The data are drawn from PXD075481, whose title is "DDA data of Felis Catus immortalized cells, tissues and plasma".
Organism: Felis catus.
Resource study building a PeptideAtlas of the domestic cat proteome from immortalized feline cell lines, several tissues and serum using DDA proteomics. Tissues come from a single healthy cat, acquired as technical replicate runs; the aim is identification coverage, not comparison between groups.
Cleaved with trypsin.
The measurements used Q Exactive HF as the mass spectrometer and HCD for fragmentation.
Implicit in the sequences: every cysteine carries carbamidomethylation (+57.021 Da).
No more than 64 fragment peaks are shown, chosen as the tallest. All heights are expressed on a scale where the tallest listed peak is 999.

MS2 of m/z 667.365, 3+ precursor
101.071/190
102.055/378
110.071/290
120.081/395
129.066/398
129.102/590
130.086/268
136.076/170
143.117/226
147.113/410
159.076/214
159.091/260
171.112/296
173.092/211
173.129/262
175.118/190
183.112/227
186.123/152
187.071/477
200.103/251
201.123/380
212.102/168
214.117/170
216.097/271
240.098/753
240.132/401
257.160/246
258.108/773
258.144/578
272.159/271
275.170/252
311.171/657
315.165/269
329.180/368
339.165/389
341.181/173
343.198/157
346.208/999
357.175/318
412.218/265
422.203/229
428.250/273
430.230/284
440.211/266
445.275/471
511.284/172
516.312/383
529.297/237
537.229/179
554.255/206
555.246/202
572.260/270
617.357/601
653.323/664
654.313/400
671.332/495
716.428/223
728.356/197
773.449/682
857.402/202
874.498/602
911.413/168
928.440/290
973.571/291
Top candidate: EQVTNVGEAVVTGVTAVAQK, 99%
Formula: C85H146N24O31 | Monoisotopic mass: 1999.0586 Da | Share of listed intensity explained: 79% | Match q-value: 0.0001 | Source protein: Alpha-synuclein (SNCA, A0ABI7Y1E3) | Position in protein: 61-80 | Taxon: Felis catus | Residues whose order the peaks leave open: E1-Q2, T4-N5
Peaks accounted for:
mz,ion
101.071,imm(Q)
102.055,a1
129.102,y1-H2O
130.086,y1-NH3
143.117,internal-AV-CO
147.113,y1
159.076,internal-TG
171.112,internal-AV
173.092,internal-TA
173.129,internal-VT-CO
183.112,internal-VT-H2O
186.123,internal-NV-CO
187.071,internal-GE
200.103,internal-AQ
201.123,internal-VT
214.117,internal-NV
216.097,internal-TN
240.098,b2-H2O
257.160,y2-H2O
258.108,b2
258.144,y2-NH3
272.159,internal-VTA
275.170,y2
315.165,internal-VTN
329.180,a3
339.165,b3-H2O
343.198,internal-TAVA
346.208,y3
357.175,b3
428.250,y4-NH3
440.211,b4-H2O
445.275,y4
516.312,y5
554.255,b5-H2O
555.246,b5-NH3
572.260,b5
617.357,y6
653.323,b6-H2O
654.313,b6-NH3
671.332,b6
716.428,y7
728.356,b7
773.449,y8
857.402,b8
874.498,y9
911.413,b9-NH3
928.440,b9
973.571,y10